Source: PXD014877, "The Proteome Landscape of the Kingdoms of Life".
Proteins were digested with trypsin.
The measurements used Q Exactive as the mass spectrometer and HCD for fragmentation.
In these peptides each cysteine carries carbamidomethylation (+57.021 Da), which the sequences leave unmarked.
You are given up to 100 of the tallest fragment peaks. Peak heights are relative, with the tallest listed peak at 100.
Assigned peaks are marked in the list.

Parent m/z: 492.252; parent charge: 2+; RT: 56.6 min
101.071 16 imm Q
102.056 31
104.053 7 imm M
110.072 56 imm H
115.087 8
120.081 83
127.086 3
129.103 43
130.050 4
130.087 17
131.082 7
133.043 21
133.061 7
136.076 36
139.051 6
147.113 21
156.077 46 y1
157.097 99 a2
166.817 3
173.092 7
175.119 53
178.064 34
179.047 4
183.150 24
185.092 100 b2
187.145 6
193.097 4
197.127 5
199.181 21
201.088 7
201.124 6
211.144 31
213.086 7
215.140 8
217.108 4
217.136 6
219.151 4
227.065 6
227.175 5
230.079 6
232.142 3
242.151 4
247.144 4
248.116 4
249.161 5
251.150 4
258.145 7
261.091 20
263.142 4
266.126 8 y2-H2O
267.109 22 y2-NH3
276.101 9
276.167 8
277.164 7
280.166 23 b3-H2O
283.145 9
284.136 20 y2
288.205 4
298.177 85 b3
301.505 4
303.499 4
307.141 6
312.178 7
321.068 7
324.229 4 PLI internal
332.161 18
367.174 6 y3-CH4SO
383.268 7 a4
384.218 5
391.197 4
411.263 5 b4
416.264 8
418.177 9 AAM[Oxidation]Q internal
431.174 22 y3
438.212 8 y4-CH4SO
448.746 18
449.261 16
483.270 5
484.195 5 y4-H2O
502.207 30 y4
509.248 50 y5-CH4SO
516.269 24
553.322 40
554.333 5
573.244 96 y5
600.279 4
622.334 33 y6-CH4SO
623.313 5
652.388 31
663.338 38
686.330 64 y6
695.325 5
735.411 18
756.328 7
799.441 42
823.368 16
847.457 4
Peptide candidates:
- SPLIAAM[Oxidation]QH [firm]
PTMs: oxidation on M7; Chemical formula: C42H70N12O13S; Calculated monoisotopic mass: 982.4906 Da; Backbone bonds with an ion: 7 of 8; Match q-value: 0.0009; Taxon: Gallus gallus; Neutral mass: 982.489 Da